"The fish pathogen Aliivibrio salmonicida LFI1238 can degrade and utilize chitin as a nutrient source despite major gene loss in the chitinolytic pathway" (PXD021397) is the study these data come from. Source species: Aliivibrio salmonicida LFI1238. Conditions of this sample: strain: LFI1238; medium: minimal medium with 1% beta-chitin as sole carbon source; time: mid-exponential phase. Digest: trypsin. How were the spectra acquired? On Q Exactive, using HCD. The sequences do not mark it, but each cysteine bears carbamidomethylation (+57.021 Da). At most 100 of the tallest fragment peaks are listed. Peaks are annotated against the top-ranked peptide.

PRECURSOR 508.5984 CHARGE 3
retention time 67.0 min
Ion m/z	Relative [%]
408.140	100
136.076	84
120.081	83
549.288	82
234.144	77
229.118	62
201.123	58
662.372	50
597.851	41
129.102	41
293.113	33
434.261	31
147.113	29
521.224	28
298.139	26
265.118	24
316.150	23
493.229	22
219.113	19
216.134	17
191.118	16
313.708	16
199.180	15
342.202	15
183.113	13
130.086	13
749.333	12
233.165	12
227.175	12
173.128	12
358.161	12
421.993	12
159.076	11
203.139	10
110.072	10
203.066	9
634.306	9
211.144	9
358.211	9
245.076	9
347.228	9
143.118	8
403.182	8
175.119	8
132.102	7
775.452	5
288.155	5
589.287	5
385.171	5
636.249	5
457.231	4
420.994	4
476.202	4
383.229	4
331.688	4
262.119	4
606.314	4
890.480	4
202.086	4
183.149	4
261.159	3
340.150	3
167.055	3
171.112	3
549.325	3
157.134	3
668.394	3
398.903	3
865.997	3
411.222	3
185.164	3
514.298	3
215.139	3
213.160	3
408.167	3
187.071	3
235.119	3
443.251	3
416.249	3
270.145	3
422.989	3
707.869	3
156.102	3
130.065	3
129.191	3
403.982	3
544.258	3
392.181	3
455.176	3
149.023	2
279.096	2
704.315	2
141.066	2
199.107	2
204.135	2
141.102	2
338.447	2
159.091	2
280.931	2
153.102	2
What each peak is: y1-H2O 129.102, y1-NH3 130.086, imm Y 136.076, y1 147.113, int(SI-CO) 173.128, int(SI-H2O) 183.113, int(LI-CO) 199.180, int(SI) 201.123, int(DS) 203.066, y2-H2O 216.134, int(LI) 227.175, int(DL) 229.118, y2 234.144, int(ED) 245.076, a2 265.118, int(SIS-H2O) 270.145, int(SIS) 288.155, b2 293.113, int(IDS-H2O) 298.139, int(IDS) 316.150, y6++ 331.688, int(EDL-H2O) 340.150, int(DLI) 342.202, y3 347.228, int(EDL) 358.161, int(DSIS) 403.182, b3 408.140, y4-H2O 416.249, y4 434.261, int(DLID) 457.231, a4 493.229, b4 521.224, y5 549.288, a5 606.314, b5 634.306, y6 662.372, b6 749.333, y7 775.452, y8 890.480
Potential peptides: {"YEDLIDIIDSISK": "almost certain"}
Modifications: none; Chemical formula: C68H110N14O25; Explained intensity: 70%; Bond coverage: 11 of 12; Species: Aliivibrio salmonicida; Precursor neutral mass: 1522.773 Da